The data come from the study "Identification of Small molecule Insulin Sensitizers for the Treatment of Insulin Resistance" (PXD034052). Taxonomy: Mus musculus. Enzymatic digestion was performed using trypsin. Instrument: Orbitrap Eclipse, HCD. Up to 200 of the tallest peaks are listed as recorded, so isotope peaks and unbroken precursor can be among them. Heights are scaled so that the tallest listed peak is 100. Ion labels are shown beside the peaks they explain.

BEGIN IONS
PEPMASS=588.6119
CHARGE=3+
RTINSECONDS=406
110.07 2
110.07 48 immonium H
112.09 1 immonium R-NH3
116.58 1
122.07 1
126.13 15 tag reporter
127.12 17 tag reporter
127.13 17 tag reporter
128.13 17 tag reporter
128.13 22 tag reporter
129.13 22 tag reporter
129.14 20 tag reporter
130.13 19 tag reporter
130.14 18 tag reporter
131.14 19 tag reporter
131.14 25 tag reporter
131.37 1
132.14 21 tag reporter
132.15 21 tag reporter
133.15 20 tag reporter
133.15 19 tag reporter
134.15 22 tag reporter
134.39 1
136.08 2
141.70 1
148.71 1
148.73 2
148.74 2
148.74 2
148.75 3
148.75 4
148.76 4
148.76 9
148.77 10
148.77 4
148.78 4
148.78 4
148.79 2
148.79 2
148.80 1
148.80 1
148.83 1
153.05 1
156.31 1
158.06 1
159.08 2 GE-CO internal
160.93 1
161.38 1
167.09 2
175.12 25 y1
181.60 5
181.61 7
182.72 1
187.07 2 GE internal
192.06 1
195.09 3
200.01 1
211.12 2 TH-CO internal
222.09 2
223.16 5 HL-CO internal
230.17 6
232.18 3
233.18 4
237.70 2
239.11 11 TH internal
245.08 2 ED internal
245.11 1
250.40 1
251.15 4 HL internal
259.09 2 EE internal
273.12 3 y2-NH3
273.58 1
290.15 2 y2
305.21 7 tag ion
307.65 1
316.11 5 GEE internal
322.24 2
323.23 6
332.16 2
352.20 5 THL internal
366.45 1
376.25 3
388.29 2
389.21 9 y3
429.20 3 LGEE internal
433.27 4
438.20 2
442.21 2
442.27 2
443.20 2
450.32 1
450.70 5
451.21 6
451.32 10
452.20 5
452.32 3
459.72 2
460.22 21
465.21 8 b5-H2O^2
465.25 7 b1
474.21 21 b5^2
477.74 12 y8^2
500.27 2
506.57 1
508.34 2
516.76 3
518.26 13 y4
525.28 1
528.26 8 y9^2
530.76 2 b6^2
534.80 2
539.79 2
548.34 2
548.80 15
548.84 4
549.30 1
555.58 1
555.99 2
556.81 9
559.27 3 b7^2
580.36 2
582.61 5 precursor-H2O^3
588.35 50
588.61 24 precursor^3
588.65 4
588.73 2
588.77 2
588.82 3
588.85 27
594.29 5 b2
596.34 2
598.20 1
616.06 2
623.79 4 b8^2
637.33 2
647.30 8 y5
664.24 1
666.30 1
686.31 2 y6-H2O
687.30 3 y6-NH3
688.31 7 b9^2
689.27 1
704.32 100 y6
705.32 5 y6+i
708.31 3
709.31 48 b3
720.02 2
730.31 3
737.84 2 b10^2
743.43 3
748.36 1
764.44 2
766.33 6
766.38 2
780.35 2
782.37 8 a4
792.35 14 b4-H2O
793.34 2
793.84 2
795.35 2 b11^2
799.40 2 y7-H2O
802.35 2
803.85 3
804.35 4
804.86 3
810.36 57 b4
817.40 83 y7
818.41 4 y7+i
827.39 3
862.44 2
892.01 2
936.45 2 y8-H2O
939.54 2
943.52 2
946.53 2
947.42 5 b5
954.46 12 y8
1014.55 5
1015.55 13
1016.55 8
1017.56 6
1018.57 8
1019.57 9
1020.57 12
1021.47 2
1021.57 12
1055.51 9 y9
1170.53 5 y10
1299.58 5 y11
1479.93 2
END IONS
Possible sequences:
  (+304.21)-C(+57.02)EDTHLGEEVDR (0.99)
Modified residues: a TMTpro tag on the N-terminus and carbamidomethylation on C1
Chemical formula: C65[13C]7H115N19[15N]2O28S
Calculated mass: 1762.8117 Da
Error: +1.2 ppm
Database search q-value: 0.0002
Observed mass: 1762.814 Da
Termini: one end was not made by the enzyme
Order taken from the database: none